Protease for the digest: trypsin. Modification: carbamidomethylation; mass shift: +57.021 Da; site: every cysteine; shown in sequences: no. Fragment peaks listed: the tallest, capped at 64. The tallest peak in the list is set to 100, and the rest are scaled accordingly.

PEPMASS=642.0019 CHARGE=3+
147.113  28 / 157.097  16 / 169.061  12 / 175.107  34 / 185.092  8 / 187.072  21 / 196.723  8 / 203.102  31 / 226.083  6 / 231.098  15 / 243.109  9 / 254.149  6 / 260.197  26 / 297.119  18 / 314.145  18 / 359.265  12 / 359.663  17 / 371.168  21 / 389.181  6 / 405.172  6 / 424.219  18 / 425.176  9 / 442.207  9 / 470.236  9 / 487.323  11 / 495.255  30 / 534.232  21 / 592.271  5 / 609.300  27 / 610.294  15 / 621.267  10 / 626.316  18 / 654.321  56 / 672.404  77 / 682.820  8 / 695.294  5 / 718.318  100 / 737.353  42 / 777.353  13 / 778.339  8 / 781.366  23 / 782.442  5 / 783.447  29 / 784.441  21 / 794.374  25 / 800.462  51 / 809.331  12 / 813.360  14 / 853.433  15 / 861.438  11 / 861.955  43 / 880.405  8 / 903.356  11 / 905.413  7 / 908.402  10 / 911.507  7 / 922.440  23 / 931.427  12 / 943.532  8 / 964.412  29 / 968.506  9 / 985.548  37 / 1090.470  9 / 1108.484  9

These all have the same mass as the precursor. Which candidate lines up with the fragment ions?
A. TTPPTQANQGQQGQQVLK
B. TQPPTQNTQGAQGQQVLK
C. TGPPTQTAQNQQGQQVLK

Chosen: A (TTPPTQANQGQQGQQVLK).

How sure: secure
Explained peaks:
mz,ion
147.113,y1
260.197,y2
359.265,y3
487.323,y4
672.404,y6
800.462,y7
985.548,y9
203.102,b2
626.316,b6
968.506,y9-NH3
185.092,b2-H2O
794.374,b8-NH3
175.107,a2
314.145,internal QAN
371.168,internal ANQG
424.219,internal PPTQ
442.207,internal QANQ
495.255,internal PPTQA
609.300,internal PPTQAN
Likely co-fragmented peptide: EGIPGHM(ox)QQGGVPSPM(ox)DR/3 at m/z 642.29, with b2 187.072, y4 534.232, y5 621.267, y6 718.318, y9 931.427, b11 1108.484